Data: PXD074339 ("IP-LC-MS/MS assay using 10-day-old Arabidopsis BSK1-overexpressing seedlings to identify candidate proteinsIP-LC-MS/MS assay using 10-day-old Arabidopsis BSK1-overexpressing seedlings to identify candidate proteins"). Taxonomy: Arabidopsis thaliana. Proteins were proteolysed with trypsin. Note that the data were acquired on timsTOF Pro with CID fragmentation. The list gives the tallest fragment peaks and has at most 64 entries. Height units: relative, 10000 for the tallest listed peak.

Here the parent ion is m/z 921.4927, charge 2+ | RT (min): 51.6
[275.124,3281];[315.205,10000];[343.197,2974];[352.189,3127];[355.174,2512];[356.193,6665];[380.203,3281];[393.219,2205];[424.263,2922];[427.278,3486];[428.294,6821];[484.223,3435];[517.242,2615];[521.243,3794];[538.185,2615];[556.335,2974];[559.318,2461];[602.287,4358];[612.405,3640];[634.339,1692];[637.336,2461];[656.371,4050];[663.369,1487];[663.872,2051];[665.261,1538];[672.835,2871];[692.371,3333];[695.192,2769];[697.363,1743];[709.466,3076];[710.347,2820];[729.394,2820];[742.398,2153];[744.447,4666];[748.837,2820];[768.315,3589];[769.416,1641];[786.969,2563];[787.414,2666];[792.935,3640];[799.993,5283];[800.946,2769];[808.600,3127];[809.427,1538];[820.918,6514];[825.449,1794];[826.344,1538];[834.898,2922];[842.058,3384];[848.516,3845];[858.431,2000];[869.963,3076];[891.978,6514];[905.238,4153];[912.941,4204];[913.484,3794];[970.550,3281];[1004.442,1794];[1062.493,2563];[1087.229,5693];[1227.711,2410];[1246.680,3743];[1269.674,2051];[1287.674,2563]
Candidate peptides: {"[+57.0215]-ANLLSGEDFEPALIPAK": "40%"}
Observed mass: 1840.971 Da
Marked peaks: y3 315.205, b3 356.193, y4 428.294, y6 612.405, y7 709.466